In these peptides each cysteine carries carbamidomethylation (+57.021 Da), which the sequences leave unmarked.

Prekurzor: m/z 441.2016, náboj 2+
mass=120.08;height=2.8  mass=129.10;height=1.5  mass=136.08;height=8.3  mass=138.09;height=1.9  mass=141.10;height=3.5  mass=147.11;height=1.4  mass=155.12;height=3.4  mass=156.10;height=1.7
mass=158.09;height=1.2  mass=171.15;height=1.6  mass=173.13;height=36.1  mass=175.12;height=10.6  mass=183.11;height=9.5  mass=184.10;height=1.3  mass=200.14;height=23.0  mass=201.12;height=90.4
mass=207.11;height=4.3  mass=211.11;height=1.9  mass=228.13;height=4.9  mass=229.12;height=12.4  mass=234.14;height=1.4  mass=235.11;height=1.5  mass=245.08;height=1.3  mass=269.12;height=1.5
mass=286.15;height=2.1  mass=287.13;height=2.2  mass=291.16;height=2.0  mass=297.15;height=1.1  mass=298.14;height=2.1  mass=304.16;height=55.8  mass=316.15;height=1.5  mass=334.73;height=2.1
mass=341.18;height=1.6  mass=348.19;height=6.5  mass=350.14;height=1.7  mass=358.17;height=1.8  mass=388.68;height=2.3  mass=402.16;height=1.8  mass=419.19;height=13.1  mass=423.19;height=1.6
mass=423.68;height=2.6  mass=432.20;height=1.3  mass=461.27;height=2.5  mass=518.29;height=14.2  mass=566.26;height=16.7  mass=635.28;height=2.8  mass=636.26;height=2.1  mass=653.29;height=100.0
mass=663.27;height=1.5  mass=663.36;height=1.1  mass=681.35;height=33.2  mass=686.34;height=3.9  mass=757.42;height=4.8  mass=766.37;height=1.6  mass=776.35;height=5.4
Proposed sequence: N(+0.98)LSFDER
Probability correct: 99%
Chemical formula: C37H56N10O15 | Matched intensity: 64% | Cleavages seen: 6 of 6 | Protein match: Ubiquitin carboxyl-terminal hydrolase 25 (USP25, Q9UHP3) | Species: Homo sapiens | Measured neutral mass: 880.389 Da | Order taken from the database: none
Fragment ions: 175.12 y1 | 304.16 y2 | 419.19 y3 | 566.26 y4 | 653.29 y5 | 766.37 y6 | 229.12 b2 | 316.15 b3 | 158.09 y1-NH3 | 286.15 y2-H2O | 287.13 y2-NH3 | 402.16 y3-NH3 | 635.28 y5-H2O | 636.26 y5-NH3 | 211.11 b2-H2O | 298.14 b3-H2O | 201.12 a2 | 432.20 precursor-H2O(2+) | 207.11 int(SF-CO) | 235.11 int(SF) | 245.08 int(DE) | 350.14 int(SFD) | 120.08 imm. F

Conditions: Species: Homo sapiens. The protease here was trypsin. Note that fragmentation was by HCD.